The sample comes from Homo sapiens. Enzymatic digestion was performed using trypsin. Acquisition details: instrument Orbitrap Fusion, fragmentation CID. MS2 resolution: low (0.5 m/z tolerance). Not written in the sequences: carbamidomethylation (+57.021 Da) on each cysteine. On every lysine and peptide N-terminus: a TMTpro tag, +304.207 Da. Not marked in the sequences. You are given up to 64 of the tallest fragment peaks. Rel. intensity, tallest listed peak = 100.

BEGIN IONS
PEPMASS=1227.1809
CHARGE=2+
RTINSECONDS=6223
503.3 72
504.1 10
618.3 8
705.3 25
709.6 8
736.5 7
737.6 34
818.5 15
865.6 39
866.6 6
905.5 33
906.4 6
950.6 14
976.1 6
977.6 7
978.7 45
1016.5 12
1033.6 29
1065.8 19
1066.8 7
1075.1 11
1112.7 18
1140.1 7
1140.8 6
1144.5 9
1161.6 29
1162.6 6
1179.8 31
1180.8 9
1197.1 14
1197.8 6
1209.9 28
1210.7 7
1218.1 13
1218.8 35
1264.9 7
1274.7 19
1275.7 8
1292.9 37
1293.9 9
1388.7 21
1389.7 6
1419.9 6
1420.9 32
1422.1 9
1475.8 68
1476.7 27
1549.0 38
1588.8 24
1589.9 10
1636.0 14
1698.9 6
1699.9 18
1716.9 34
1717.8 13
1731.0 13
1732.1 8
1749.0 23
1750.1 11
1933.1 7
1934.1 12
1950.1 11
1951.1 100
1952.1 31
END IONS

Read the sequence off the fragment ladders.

Neutral precursor mass: 2452.347 Da, from m/z 1227.1809 at charge 2+.

y-ion series, C-terminus onward, starting at 19.018 (water plus a proton):
y ion 503.3: +484.3 = an unassigned stretch
y ion 618.3: +115.0 = D
y ion 705.3: +87.0 = S
y ion 818.5: +113.2 = L/I
y ion 905.5: +87.0 = S
y ion 1033.6: +128.1 = Q
y ion 1161.6: +128.0 = Q
y ion 1274.7: +113.1 = L/I
y ion 1388.7: +114.0 = N
y ion 1475.8: +87.1 = S
y ion 1588.8: +113.0 = L/I
y ion 1716.9: +128.1 = Q
Gap between the last y ion and the whole peptide (MH+): 736.5 = K(+304.21) with the terminal +304.21

From the N-terminus, the b series, with one proton (1.007) as its origin:
b1 737.6: +736.6 = K(+304.21) with the terminal +304.21
b2 865.6: +128.0 = Q
b3 978.7: +113.1 = L/I
b4 1065.8: +87.1 = S
b5 1179.8: +114.0 = N
b6 1292.9: +113.1 = L/I
b7 1420.9: +128.0 = Q
b8 1549.0: +128.1 = Q
b9 1636.0: +87.0 = S
b10 1749.0: +113.0 = L/I
b12 1951.1: +202.1 = a gap that could be A + M, or D + S, or T + T
Taking water and the last b ion from MH+ leaves 484.2 = an unassigned stretch

Putting the steps together: KQLSNLQQSLSD[484.3 Da]. This is not a full sequence. Mass does not tell L from I, so L stands for either.

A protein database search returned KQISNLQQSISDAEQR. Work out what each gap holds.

Gap 484.3 -> AEQR (484.239)
Total: 2452.353 Da calculated, 2452.347 Da from the precursor.

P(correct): 0.99
Interpreted peaks: 503.3: y4+ | 618.3: y5+ +D | 705.3: y6+ +S | 818.5: y7+ +I | 905.5: y8+ +S | 1033.6: y9+ +Q | 1161.6: y10+ +Q | 1274.7: y11+ +L | 1388.7: y12+ +N | 1475.8: y13+ +S | 1588.8: y14+ +I | 1716.9: y15+ +Q | 737.6: b1+ +K | 865.6: b2+ +Q | 978.7: b3+ +I | 1065.8: b4+ +S | 1179.8: b5+ +N | 1292.9: b6+ +L | 1420.9: b7+ +Q | 1549.0: b8+ +Q | 1636.0: b9+ +S | 1749.0: b10+ +I | 1951.1: b12+ +SD | 976.1: b12++ | 1016.5: y9-NH3+ | 1144.5: y10-NH3+ | 1698.9: y15-H2O+ | 1699.9: y15-NH3+ | 1731.0: b10-H2O+ | 1933.1: b12-H2O+ | 1934.1: b12-NH3+ | 709.6: a1+ | 950.6: a3+ | 1264.9: a6+ | 1218.1: p-H2O++ | 504.1: y4+ 13C | 866.6: b2+ 13C | 906.4: y8+ 13C | 1066.8: b4+ 13C | 1162.6: y10+ 13C | 1180.8: b5+ 13C | 1275.7: y11+ 13C | 1293.9: b6+ 13C | 1389.7: y12+ 13C | 1422.1: b7+ 13C | 1476.7: y13+ 13C | 1589.9: y14+ 13C | 1717.8: y15+ 13C | 1750.1: b10+ 13C | 1952.1: b12+ 13C